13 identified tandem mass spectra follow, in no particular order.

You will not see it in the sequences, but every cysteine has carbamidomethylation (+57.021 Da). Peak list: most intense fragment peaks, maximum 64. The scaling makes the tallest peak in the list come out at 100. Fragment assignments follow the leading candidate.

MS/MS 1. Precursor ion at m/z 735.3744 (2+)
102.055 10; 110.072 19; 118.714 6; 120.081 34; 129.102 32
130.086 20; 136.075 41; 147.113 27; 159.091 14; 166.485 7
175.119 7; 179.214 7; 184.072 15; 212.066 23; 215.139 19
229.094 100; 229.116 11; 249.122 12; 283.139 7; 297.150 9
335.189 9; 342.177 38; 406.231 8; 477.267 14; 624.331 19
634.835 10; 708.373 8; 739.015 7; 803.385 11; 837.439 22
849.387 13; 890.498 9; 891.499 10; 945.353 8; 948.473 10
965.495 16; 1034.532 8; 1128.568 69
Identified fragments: y1 +K at 147.113, y3 +TS at 335.189, y4 +A at 406.231, y5 +A at 477.267, y6 +F at 624.331, y8 +NV at 837.439, y9 +Q at 965.495, y10 +Y at 1128.568, b2 +NN at 229.094, b3 +I at 342.177, y1-H2O at 129.102, y1-NH3 at 130.086, y9-NH3 at 948.473, b2-NH3 at 212.066, immonium F at 120.081, immonium Y at 136.075
Peptide call: NNIYQNVFAATSK (99%)
Modified residues: none
Elemental formula: C65H100N18O21
Calculated monoisotopic mass: 1468.7310 Da
Precursor error: +2.2 ppm
Protein match: TonB-dependent receptor, plug (Fjoh_3179, A5FF33)

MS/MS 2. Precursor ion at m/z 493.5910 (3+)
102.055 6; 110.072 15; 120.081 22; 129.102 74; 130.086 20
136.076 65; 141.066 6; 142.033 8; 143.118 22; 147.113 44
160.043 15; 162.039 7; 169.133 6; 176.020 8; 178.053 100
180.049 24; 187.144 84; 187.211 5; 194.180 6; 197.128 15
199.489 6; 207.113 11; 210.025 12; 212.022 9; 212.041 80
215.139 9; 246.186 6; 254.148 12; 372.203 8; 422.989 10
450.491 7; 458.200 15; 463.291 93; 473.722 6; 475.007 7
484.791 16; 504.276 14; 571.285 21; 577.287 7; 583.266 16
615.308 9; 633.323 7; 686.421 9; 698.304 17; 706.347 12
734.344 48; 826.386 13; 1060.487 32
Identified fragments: y1 +K at 147.113, y5 at 504.276, b4 at 458.200, b5 +L at 571.285, b6 +Y at 734.344, y1-H2O at 129.102, y1-NH3 at 130.086, y6-NH3 at 615.308, a6 at 706.347, immonium Y at 136.076
Peptide call: RDADLYIQSGNVK (85%)
Modified residues: none
Elemental formula: C63H103N19O22
Calculated monoisotopic mass: 1477.7525 Da
Precursor error: -0.9 ppm

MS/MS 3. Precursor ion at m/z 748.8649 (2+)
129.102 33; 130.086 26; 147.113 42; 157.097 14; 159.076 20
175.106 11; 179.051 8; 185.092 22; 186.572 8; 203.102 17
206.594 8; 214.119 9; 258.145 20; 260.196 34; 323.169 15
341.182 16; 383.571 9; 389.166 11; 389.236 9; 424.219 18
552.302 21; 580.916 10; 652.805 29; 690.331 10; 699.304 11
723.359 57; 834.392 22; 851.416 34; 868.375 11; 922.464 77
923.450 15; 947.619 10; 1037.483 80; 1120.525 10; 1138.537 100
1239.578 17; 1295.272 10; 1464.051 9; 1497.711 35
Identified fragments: y1 +K at 147.113, y2 +I at 260.196, y3 +E at 389.236, y4 +Y at 552.302, y6 +GN at 723.359, y7 +Q at 851.416, y8 +A at 922.464, y9 +D at 1037.483, y10 +T at 1138.537, y11 +T at 1239.578, b2 +VG at 157.097, b3 +T at 258.145, y1-NH3 at 130.086, y7-NH3 at 834.392, y10-H2O at 1120.525, y13-H2O^2 at 690.331, b4-H2O at 341.182, a2 at 129.102, int(GT) at 159.076, int(TT-CO) at 175.106, int(TT-H2O) at 185.092, int(TT) at 203.102, int(TTDA) at 389.166
Peptide call: VGTTTDAQGNYEIK (99%)
Modified residues: none
Elemental formula: C63H101N17O25
Calculated monoisotopic mass: 1495.7155 Da
Precursor error: -0.1 ppm
Protein match: Iron complex outermembrane recepter protein (SAMN05444388_11291, A0A1M5TY00)

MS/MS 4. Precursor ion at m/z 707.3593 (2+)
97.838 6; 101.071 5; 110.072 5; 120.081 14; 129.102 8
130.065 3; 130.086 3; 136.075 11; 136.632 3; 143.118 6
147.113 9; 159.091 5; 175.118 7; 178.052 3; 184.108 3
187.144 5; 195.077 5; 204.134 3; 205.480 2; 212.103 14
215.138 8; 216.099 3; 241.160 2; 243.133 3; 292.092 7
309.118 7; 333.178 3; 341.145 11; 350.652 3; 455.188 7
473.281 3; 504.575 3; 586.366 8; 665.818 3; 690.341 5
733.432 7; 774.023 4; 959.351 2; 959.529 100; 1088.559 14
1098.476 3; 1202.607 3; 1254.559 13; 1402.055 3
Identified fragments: y1 +R at 175.118, y4 +QAV at 473.281, y5 +L at 586.366, y6 +F at 733.432, y8 +PE at 959.529, y9 +E at 1088.559, y10 +N at 1202.607, b2 +NP at 212.103, b4 +NE at 455.188, b2-NH3 at 195.077, b3-NH3 at 309.118, a2 at 184.108, int(PNE) at 341.145, immonium Q at 101.071, immonium F at 120.081
Peptide call: NPNEPEFLQAVR (99%)
Modified residues: none
Elemental formula: C62H96N18O20
Calculated monoisotopic mass: 1412.7048 Da
Precursor error: -0.6 ppm

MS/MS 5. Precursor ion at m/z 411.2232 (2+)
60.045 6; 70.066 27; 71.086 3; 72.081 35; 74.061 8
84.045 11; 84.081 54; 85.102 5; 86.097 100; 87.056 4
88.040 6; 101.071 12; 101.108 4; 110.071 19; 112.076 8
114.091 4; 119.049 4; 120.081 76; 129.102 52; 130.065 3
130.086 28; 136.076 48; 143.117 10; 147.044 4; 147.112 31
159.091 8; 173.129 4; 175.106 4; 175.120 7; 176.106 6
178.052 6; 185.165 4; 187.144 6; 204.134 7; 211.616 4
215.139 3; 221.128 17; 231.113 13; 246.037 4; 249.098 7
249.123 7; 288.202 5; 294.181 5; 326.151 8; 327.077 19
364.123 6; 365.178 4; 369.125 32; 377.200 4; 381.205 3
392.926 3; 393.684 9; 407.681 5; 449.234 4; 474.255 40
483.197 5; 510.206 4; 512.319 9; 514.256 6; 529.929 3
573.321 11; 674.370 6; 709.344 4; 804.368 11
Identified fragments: y1 +K at 147.112, y3 +TE at 377.200, y4 +P at 474.255, y5 +V at 573.321, y6 +T at 674.370, b2 +FT at 249.123, y1-H2O at 129.102, y1-NH3 at 130.086, b2-H2O at 231.113, a2 at 221.128, immonium P at 70.066, immonium V at 72.081, immonium T at 74.061, immonium E-H2O at 84.045, immonium K-NH3 at 84.081, immonium K at 101.108, immonium F at 120.081
Peptide call: FTVPTEK (99%)
Modified residues: none
Elemental formula: C38H60N8O12
Calculated monoisotopic mass: 820.4331 Da
Precursor error: -1.5 ppm
Protein match: Uncharacterized protein (Fjoh_3076, A5FFC2)

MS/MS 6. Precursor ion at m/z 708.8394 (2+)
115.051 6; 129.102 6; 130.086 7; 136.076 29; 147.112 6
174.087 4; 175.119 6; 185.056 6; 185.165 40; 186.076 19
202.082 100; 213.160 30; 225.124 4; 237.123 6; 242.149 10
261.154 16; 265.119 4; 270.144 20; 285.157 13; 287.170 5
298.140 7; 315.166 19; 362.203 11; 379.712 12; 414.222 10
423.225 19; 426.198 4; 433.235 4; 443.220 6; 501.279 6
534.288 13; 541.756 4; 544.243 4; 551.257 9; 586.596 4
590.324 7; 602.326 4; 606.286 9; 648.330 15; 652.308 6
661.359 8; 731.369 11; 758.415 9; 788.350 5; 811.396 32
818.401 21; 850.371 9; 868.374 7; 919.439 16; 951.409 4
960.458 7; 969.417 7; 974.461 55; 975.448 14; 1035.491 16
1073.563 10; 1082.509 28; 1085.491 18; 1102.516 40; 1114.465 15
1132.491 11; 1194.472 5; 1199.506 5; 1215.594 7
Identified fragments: y1 +K at 147.112, y2 +N at 261.154, y3 +T at 362.203, y4 +A at 433.235, y5 +T at 534.288, y6 +N at 648.330, y7 +Y at 811.396, y8 +Y at 974.461, y9 +Q at 1102.516, y10 +I at 1215.594, b2 +SN at 202.082, b3 +I at 315.166, b4 +Q at 443.220, b5 +Y at 606.286, y1-H2O at 129.102, y1-NH3 at 130.086, y9-NH3 at 1085.491, b2-NH3 at 185.056, b3-NH3 at 298.140, b4-NH3 at 426.198, a2 at 174.087, a3 at 287.170, int(IQ) at 242.149, immonium Y at 136.076
Peptide call: SNIQYYNTATNK (99%)
Modified residues: none
Elemental formula: C61H93N17O22
Calculated monoisotopic mass: 1415.6681 Da
Precursor error: -2.7 ppm
Protein match: Lipase (BKM63_12055, A0A1J7CQ77)

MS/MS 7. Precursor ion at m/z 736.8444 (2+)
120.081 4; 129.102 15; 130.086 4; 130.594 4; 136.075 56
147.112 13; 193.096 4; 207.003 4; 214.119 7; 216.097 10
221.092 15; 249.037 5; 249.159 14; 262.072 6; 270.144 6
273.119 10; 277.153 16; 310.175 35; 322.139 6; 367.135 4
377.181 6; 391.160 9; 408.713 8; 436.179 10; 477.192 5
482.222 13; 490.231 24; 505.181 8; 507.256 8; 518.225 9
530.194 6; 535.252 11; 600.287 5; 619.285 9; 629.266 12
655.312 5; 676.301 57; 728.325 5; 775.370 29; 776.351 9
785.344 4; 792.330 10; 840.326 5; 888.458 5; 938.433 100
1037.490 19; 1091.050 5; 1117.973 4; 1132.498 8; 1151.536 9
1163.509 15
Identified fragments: y1 +K at 147.112, y2 +Y at 310.175, y4 +GD at 482.222, y5 +H at 619.285, y6 +G at 676.301, y7 +V at 775.370, y8 +Y at 938.433, y9 +V at 1037.490, y10 +N at 1151.536, y12^2 +GT at 655.312, b2 +YG at 221.092, b3 +T at 322.139, b4 +N at 436.179, b5 +V at 535.252, b11 at 1163.509, y1-H2O at 129.102, y1-NH3 at 130.086, b5-NH3 at 518.225, a2 at 193.096, a5 at 507.256, precursor-NH3^2 at 728.325, int(NV) at 214.119, int(TN) at 216.097, int(GTN) at 273.119, int(GHGD) at 367.135, int(NVY) at 377.181, immonium Y at 136.075
Peptide call: YGTNVYVGHGDYK (99%)
Modified residues: none
Elemental formula: C67H93N17O21
Calculated monoisotopic mass: 1471.6732 Da
Precursor error: +0.7 ppm
Protein match: Uncharacterized lipoprotein YddW, UPF0748 family (SAMN05444388_102369, A0A1M5J3A6)

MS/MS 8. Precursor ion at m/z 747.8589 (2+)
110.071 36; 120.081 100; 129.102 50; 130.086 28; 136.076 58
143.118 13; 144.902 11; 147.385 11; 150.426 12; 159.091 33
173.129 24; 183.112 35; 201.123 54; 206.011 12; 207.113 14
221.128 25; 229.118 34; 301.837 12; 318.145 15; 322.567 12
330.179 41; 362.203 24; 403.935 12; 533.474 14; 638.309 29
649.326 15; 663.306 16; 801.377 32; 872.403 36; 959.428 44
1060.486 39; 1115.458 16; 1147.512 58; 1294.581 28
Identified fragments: y3 +NTK at 362.203, y5 +FE at 638.309, y6 +Y at 801.377, y7 +A at 872.403, y8 +S at 959.428, y9 +T at 1060.486, y10 +S at 1147.512, y11 +F at 1294.581, b2 +VT at 201.123, y1-H2O at 129.102, y1-NH3 at 130.086, b2-H2O at 183.112, b3-H2O at 330.179, a2 at 173.129, immonium F at 120.081, immonium Y at 136.076
Peptide call: VTFSTSAYFENTK (99%)
Modified residues: none
Elemental formula: C68H99N15O23
Calculated monoisotopic mass: 1493.7038 Da
Precursor error: -0.4 ppm
Protein match: Outer membrane receptor for ferrienterochelin and colicins (SAMN05444388_102341, A0A1M5J1B1)

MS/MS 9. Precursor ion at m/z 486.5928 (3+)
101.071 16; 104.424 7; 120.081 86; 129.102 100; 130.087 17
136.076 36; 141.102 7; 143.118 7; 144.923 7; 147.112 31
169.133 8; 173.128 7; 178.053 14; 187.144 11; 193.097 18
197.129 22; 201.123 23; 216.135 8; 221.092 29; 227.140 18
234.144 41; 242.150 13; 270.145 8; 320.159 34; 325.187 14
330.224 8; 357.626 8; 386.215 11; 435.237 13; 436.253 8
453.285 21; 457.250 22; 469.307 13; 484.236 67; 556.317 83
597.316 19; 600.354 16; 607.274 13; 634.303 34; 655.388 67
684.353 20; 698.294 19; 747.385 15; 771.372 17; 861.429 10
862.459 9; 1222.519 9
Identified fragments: y1 +K at 147.112, y2 +S at 234.144, y4 +SY at 484.236, y5 +I at 597.316, y6 +S at 684.353, b4 at 453.285, b4^2 at 227.140, b5 +F at 600.354, y1-H2O at 129.102, y1-NH3 at 130.087, y2-H2O at 216.135, b4-NH3 at 436.253, int(PVQ) at 325.187, immonium Q at 101.071, immonium F at 120.081, immonium Y at 136.076
Peptide call: KPVQFSSSISYSK (99%)
Modified residues: none
Elemental formula: C66H104N16O21
Calculated monoisotopic mass: 1456.7562 Da
Precursor error: +0.3 ppm

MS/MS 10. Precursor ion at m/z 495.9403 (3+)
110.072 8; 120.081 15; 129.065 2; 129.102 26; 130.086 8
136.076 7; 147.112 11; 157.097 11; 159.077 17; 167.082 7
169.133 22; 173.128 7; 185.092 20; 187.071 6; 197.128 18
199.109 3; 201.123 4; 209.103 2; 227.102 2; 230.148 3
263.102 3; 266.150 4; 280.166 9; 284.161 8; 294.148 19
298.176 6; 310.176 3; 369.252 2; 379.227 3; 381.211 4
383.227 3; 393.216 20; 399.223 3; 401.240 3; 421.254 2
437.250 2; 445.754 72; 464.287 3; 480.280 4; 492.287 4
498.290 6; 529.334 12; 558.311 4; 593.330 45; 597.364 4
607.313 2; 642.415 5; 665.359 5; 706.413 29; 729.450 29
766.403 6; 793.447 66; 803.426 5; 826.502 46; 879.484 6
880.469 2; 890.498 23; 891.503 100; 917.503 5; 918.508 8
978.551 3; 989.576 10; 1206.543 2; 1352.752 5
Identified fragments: y1 +K at 147.112, y2 +Y at 310.176, y6 at 665.359, y7 +T at 766.403, y8 +I at 879.484, y9 +V at 978.551, y10^2 +H at 558.311, b2 +DA at 187.071, b6 at 607.313, y1-H2O at 129.102, y1-NH3 at 130.086, y13-H2O at 1352.752, b8-H2O at 803.426, a2 at 159.077, immonium H at 110.072, immonium Y at 136.076
Peptide call: DALAHVITAGNLYK (90%)
Modified residues: none
Elemental formula: C67H108N18O20
Calculated monoisotopic mass: 1484.7987 Da
Precursor error: +0.2 ppm

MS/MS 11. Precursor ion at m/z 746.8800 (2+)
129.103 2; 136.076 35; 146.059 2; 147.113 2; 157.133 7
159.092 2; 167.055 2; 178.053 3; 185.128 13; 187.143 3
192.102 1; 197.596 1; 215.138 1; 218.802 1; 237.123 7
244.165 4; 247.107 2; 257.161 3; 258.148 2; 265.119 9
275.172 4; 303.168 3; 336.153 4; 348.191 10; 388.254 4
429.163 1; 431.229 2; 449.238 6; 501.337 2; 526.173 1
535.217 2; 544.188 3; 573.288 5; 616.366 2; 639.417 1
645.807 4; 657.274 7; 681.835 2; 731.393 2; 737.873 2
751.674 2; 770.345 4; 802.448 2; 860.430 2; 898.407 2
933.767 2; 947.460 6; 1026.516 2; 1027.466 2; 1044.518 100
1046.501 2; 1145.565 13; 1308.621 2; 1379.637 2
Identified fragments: y1 +K at 147.113, y2 +Q at 275.172, y3 +I at 388.254, y4 +I at 501.337, y5 +D at 616.366, y6 +D at 731.393, y7 +E at 860.430, y8 +S at 947.460, y9 +P at 1044.518, y10 +T at 1145.565, y10^2 at 573.288, y11 +Y at 1308.621, b2 +LA at 185.128, b3 +Y at 348.191, b4 +T at 449.238, y1-H2O at 129.103, y2-H2O at 257.161, y2-NH3 at 258.148, y9-H2O at 1026.516, y11-H2O^2 at 645.807, b4-H2O at 431.229, a2 at 157.133, precursor-H2O^2 at 737.873, int(YT-CO) at 237.123, int(YT-H2O) at 247.107, int(YT) at 265.119, int(AYT) at 336.153, int(PSED) at 429.163, int(PSEDD) at 544.188, int(PSEDDI) at 657.274, immonium Y at 136.076
Peptide call: LAYTPSEDDIIQK (99%)
Modified residues: none
Elemental formula: C66H105N15O24
Calculated monoisotopic mass: 1491.7457 Da
Precursor error: -0.2 ppm
Protein match: Protein involved in gliding motility SprA (SAMN05444388_101261, A0A1M5G5I4)

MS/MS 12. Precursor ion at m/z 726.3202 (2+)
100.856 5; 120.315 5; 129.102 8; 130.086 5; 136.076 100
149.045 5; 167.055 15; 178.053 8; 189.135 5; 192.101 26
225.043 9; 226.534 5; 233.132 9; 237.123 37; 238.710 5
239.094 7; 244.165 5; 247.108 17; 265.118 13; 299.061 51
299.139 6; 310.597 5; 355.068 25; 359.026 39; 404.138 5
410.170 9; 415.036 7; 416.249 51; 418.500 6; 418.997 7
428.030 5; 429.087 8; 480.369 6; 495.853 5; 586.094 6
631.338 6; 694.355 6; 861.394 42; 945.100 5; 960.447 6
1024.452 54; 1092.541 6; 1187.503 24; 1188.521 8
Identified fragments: y4 at 416.249, y6 +NT at 631.338, y8 +DD at 861.394, y9 +Y at 1024.452, y10 +Y at 1187.503, b2 +YT at 265.118, y1-H2O at 129.102, y1-NH3 at 130.086, b2-H2O at 247.108, b3-H2O at 410.170, a2 at 237.123, immonium Y at 136.076
Peptide call: YTYYDDNTPATK (90%)
Modified residues: none
Elemental formula: C65H90N14O24
Calculated monoisotopic mass: 1450.6252 Da
Precursor error: +0.4 ppm
Protein match: Outer membrane receptor for ferrienterochelin and colicins (SAMN05444388_108106, A0A1M5RDD6)

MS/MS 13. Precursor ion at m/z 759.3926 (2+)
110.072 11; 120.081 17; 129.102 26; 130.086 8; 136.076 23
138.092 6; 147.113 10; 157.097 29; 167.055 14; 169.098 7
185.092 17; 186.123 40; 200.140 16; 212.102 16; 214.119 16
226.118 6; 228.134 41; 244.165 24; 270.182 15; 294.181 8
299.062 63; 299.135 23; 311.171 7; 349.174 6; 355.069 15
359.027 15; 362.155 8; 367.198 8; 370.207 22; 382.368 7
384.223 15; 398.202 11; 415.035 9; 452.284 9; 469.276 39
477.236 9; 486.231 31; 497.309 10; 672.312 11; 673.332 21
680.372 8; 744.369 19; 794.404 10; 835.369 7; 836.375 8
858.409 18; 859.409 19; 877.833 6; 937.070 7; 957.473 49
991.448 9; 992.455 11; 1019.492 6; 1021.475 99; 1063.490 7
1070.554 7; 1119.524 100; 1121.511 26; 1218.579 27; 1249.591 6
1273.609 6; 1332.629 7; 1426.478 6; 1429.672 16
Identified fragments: y1 +K at 147.113, y2 +P at 244.165, y4 +PQ at 469.276, y6 +GM[Oxidation] at 673.332, y7 +A at 744.369, y8 +N at 858.409, y9 +Y at 1021.475, b2 +GV at 157.097, b3 +L at 270.182, b4 +N at 384.223, b5 +I at 497.309, y1-NH3 at 130.086, y7-CH4SO at 680.372, y9-CH4SO at 957.473, y10-CH4SO at 1070.554, b4-NH3 at 367.198, a2 at 129.102, immonium Y at 136.076, y8 M+1 at 859.409
Peptide call: GVLNIYNAGM[Oxidation]PQPK (99%)
Modified residues: oxidation on M10
Elemental formula: C67H108N18O20S
Calculated monoisotopic mass: 1516.7708 Da
Precursor error: -0.1 ppm
Protein match: Methylamine utilization protein MauG (SAMN05444388_10944, A0A1M5RXI6)

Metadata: Origin (species): Flavobacterium johnsoniae. Cells cross-linked with DSSO, lysed in DDM, anti-GFP agarose pull-down, short SDS-PAGE stacking, in-gel trypsin digest; nanoLC C18 50 cm, Q Exactive Plus, data-dependent top-10 HCD, label-free quantification. The proteins were cleaved with trypsin. Mass spectrometer used: Q Exactive Plus. Peaks come from MaxQuant's processed lists, in which most multiply charged fragments are given as 1+.